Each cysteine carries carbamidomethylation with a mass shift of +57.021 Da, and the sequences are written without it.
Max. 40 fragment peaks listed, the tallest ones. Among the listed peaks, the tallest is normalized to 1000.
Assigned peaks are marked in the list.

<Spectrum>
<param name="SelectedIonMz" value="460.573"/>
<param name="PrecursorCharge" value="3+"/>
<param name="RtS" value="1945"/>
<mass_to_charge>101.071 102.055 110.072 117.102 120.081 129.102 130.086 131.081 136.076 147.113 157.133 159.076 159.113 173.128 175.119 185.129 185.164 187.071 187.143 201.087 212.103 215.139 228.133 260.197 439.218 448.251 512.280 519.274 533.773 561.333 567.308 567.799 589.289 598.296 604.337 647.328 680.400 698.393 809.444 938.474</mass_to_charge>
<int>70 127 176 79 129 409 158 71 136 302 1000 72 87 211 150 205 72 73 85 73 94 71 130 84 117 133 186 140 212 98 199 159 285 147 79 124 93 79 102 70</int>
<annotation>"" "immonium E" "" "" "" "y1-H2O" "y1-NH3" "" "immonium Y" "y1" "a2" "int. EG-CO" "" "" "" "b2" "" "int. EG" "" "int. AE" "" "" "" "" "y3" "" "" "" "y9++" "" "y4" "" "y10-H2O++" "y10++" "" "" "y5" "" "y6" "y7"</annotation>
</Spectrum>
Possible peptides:
  AIEGAEELKYEK (99%)
Modified residues: none
Explained intensity: 60%
Source protein: Uncharacterized protein (100118565, A0A7M6UW47)
Position in protein: 583-594
Protein's organism: Nasonia vitripennis
Measured neutral mass: 1378.697 Da

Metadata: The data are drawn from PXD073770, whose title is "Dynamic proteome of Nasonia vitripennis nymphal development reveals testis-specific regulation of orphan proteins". Sample organism: Nasonia vitripennis. Protein cleavage by trypsin. Note that the instrument was Q Exactive HF.